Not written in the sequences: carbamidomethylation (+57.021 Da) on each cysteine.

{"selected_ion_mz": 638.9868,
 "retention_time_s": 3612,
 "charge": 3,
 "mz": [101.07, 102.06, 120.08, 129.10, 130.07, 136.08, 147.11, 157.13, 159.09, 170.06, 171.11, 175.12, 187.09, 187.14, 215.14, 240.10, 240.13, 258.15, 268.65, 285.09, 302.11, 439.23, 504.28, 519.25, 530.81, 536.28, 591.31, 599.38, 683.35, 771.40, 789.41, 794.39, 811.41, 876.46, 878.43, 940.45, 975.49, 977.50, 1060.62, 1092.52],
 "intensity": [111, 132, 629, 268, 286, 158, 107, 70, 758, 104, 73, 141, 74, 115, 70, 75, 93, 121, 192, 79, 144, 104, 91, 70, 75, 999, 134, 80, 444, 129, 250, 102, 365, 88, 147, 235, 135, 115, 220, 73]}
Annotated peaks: 175.12 = y1, 439.23 = y3, 536.28 = y4, 268.65 = y4++, 683.35 = y5, 811.41 = y6, 940.45 = y7, 504.28 = b4, 591.31 = b5, 789.41 = b7, 975.49 = b8, 519.25 = y4-NH3, 794.39 = y6-NH3, 771.40 = b7-H2O, 101.07 = imm(Q), 102.06 = imm(E), 120.08 = imm(F), 136.08 = imm(Y), 159.09 = imm(W)
Sequence: KFDISPTWEQFPTYR
Posterior probability: 0.99
Precursor mass error: +3.8 ppm
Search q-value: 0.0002
Protein match: NADH dehydrogenase [ubiquinone] iron-sulfur protein 3, mitochondrial (LOC116300973, A0A6P8IGI9)
Residues: 233-247

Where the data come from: The biological material was derived from Actinia fragacea. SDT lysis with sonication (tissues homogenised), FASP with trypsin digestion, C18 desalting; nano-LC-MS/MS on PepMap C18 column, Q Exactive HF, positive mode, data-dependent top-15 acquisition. Conditions of this sample: extract: SDT buffer protein extract, trypsin digest. The digesting enzyme was trypsin. Spectra were acquired by HCD fragmentation; the instrument was Q Exactive HF.